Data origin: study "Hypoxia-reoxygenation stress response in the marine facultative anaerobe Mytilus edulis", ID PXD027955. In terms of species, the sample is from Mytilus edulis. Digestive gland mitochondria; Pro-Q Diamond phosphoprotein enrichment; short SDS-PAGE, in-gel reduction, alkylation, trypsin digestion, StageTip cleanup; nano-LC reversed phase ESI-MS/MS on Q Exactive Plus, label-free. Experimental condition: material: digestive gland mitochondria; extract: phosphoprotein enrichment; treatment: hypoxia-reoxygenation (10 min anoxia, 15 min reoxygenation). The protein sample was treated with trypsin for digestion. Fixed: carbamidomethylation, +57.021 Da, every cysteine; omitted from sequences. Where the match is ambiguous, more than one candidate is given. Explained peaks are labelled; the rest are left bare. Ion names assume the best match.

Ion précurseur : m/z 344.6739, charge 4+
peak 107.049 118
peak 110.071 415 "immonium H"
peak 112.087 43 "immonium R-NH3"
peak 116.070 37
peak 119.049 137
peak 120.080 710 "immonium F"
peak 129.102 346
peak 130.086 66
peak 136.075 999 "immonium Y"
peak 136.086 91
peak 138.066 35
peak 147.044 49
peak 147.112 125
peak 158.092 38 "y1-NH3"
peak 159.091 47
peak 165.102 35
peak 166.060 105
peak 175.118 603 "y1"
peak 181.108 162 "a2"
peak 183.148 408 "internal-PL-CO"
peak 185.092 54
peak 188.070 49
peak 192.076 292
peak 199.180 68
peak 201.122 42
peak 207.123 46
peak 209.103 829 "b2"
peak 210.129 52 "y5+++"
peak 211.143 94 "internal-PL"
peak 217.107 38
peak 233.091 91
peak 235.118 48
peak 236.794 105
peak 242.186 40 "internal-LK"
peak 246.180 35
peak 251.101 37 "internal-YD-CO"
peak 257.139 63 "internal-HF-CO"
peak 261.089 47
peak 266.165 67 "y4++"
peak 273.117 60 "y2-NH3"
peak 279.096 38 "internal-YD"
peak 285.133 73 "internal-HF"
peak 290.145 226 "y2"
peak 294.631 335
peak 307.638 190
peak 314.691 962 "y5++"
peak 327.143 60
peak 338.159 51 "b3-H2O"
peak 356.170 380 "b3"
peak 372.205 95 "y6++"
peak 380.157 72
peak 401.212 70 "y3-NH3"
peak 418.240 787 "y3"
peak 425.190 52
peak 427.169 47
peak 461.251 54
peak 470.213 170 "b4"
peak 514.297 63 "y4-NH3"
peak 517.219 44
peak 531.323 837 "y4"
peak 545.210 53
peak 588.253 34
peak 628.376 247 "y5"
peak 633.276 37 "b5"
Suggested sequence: AHFNYDPLKDR (confidence 99%)
Monoisotopic mass: 1374.6680 Da
Cleavages seen: 9 of 10
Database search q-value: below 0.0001